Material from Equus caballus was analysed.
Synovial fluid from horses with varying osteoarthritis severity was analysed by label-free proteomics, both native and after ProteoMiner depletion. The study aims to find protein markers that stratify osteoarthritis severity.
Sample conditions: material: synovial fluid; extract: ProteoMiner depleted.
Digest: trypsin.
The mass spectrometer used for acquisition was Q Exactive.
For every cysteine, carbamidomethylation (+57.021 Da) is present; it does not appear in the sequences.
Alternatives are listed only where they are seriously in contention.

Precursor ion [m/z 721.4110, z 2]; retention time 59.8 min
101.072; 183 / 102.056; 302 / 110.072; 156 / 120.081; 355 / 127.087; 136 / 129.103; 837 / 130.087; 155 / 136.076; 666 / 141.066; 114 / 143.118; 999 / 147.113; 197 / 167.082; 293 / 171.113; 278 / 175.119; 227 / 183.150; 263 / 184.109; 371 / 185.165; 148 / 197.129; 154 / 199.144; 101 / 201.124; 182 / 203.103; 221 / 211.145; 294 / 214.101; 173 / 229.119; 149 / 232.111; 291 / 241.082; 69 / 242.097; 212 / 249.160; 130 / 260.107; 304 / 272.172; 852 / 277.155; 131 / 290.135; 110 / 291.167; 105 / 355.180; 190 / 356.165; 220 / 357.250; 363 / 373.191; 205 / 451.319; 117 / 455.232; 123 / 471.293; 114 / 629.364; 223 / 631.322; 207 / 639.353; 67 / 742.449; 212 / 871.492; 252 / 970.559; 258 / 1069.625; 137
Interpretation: QMIVVELGTNPLK
Posterior probability: 0.99
Modified residues: none; Mass error: +4.4 ppm; Intensity explained: 40%; Taxon: Equus caballus; Cleavage: one end was not made by the enzyme; Order not shown by the fragments: Q1-M2, G8-T9, P11-L12
Ions assigned: 147.113 [y1]; 357.250 [y3]; 471.293 [y4]; 629.364 [y6]; 742.449 [y7]; 871.492 [y8]; 970.559 [y9]; 1069.625 [y10]; 260.107 [b2]; 373.191 [b3]; 129.103 [y1-H2O]; 130.087 [y1-NH3]; 242.097 [b2-H2O]; 355.180 [b3-H2O]; 356.165 [b3-NH3]; 455.232 [b4-NH3]; 101.072 [a1]; 232.111 [a2]; 102.056 [imm(E)]